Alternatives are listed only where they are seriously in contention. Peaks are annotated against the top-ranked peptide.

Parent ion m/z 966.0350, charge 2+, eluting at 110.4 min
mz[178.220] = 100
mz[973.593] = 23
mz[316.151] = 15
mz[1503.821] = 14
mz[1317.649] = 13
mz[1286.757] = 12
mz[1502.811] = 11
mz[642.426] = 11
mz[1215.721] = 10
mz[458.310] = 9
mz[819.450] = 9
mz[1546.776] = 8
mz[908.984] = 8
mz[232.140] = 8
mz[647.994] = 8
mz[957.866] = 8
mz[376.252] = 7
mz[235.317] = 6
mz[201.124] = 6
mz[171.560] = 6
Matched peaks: 232.14 (y2 +GR) | 458.31 (y4 +LL) | 642.43 (y6 +AL) | 973.59 (y9 +SML) | 1215.72 (y10 +K(+114.04)) | 1286.76 (y11 +A) | 1502.81 (y13 +DT) | 201.12 (b2 +SL) | 316.15 (b3 +D) | 1503.82 (y13 13C)
Plausible peptides:
* SLDIDTAK(+114.04)SMLALLLGR: 99%
Elemental formula: C83H147N23O27S
Error: -0.2 ppm
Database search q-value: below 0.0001
Organism: Homo sapiens
Measured neutral mass: 1930.055 Da
Residues whose order the peaks leave open: S1-L2, D5-T6, S9-L11, A12-L13, G16-R17

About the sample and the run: Taxonomy: Homo sapiens. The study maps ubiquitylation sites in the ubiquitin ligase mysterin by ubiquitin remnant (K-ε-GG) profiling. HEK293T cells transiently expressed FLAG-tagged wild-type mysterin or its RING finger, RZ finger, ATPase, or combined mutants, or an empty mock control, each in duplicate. For digestion, trypsin was used. The measurements used Orbitrap Fusion Lumos as the mass spectrometer and HCD for fragmentation.